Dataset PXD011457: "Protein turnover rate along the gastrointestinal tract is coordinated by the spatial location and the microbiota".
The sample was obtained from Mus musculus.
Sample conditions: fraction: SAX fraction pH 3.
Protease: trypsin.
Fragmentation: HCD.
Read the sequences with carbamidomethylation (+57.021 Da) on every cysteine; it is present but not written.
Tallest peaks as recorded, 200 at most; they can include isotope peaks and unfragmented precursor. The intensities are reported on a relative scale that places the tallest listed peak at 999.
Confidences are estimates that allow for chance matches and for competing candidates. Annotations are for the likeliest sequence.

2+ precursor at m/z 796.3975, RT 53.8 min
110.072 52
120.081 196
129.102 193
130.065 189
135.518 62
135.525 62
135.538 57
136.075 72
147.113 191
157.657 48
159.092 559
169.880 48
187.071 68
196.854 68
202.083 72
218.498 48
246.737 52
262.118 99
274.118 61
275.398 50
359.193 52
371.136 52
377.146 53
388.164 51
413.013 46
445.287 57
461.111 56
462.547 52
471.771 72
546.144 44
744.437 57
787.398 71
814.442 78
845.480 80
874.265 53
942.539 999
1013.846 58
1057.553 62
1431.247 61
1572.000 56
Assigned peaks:
| m/z | ion |
|---|---|
| 120.081 | imm F |
| 129.102 | y1-H2O |
| 147.113 | y1 |
| 159.092 | imm W |
| 202.083 | internal SN |
| 262.118 | internal NF |
| 274.118 | b2 |
| 371.136 | b3-NH3 |
| 377.146 | internal NFD |
| 388.164 | b3 |
| 445.287 | y4 |
| 471.771 | y9²⁺ |
| 744.437 | y7 |
| 787.398 | p-H2O²⁺ |
| 845.480 | y8 |
| 942.539 | y9 |
| 1057.553 | y10 |
Peptide: WSNFDPTGLERAAK (very high)
Chemical formula: C71H106N20O22
Error: +0.9 ppm
Intensity explained: 67%
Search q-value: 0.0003
Species: Mus musculus
Residues whose order the peaks leave open: W1-S2, G8-E10, R11-A13